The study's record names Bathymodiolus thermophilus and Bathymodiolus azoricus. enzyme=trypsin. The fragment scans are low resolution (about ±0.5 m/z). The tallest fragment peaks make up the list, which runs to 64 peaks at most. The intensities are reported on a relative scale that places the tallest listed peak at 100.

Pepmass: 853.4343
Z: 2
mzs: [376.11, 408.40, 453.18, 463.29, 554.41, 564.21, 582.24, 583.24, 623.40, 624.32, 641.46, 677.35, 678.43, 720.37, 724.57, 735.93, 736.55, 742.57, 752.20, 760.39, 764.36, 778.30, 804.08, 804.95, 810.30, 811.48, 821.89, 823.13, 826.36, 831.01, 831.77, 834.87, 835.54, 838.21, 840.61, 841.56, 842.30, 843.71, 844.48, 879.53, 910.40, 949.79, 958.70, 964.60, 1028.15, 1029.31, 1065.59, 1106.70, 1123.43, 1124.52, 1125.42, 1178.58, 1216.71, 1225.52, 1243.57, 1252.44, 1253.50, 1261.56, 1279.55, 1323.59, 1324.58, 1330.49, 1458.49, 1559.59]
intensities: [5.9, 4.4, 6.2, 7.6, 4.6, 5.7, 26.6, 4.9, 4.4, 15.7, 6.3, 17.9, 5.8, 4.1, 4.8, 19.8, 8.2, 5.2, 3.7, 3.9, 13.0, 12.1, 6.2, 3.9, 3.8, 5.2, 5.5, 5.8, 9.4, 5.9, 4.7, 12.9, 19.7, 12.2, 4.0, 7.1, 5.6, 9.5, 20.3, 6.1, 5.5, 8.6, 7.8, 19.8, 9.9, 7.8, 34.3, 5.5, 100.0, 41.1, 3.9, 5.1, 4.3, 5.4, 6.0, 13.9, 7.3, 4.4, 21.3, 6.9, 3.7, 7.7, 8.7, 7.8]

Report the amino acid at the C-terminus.
Lysine (K)

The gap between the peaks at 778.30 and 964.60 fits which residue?
The interval measures 186.30 and matches tryptophan (W), residue mass 186.08.

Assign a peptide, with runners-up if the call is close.
ANAAVTLTWDTVSGATK, 90%

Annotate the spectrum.
y10 = 1065.59 | y12 = 1279.55 | p-H2O^2 = 844.48 | y9 = 964.60 | b7-NH3 = 624.32 | y8 = 778.30 | b15 = 1458.49 | b16 = 1559.59 | b13 = 1330.49 | y5 = 463.29 | b7 = 641.46 | b12 = 1243.57 | y4 = 376.11 | b9-H2O = 910.40 | b12-H2O = 1225.52 | y11 = 1178.58 | y12-H2O = 1261.56 | b7-H2O = 623.40 | y8-H2O = 760.39

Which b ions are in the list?
b7, b12, b13, b15 and b16.

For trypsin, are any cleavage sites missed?
No, none.

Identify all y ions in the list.
y4, y5, y8, y9, y10, y11 and y12.

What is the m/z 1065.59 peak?
That peak, m/z 1065.59, is y10: the last 10 residues (TWDTVSGATK), charge 1+.